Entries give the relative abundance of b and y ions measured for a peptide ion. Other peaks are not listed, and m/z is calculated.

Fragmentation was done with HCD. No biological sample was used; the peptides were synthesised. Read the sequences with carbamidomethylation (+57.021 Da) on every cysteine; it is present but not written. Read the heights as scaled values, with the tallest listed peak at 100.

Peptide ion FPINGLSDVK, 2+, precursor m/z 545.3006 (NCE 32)
147.113 34 y(1)
245.128 35 b(2)
246.181 86 y(2)
358.213 7 b(3)
361.208 4 y(3)
423.240 2 y(8)^2
448.240 13 y(4)
471.766 100 y(9)^2
529.277 3 b(5)
561.324 3 y(5)
618.346 23 y(6)
642.361 3 b(6)
732.389 82 y(7)
844.420 31 b(8)
845.473 63 y(8)
942.525 20 y(9)

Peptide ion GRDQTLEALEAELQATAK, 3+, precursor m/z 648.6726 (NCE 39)
147.113 34 y(1)
214.130 3 b(2)
218.150 17 y(2)
319.198 30 y(3)
329.157 9 b(3)
336.177 3 b(6)^2
390.235 40 y(4)
400.698 3 b(7)^2
436.217 9 b(8)^2
457.215 8 b(4)
518.293 24 y(5)
557.280 3 b(10)^2
558.263 25 b(5)
631.377 33 y(6)
671.347 28 b(6)
760.420 24 y(7)
800.390 100 b(7)
831.457 40 y(8)
871.427 85 b(8)
960.500 25 y(9)
984.511 21 b(9)
1113.553 11 b(10)
1184.591 3 b(11)
1313.633 4 b(12)

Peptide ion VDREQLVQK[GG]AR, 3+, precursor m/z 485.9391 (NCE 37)
175.119 15 y(1)
215.103 2 b(2)
246.156 14 y(2)
314.656 6 b(5)^2
371.204 6 b(3)
488.294 29 y(3)
500.246 9 b(4)
616.353 100 y(4)
621.357 5 y(9)^2
628.305 64 b(5)
678.871 10 y(10)^2
715.421 33 y(5)
741.389 47 b(6)
828.505 5 y(6)
840.457 7 b(7)

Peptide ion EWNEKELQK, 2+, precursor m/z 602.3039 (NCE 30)
147.113 81 y(1)
259.153 3 y(4)^2
275.171 26 y(2)
316.129 24 b(2)
387.721 3 y(6)^2
388.255 30 y(3)
430.172 10 b(3)
444.743 26 y(7)^2
465.222 2 b(7)^2
517.298 38 y(4)
537.783 41 y(8)^2
559.215 6 b(4)
645.393 46 y(5)
774.436 39 y(6)
816.352 15 b(6)
888.479 100 y(7)
929.436 20 b(7)
1057.495 14 b(8)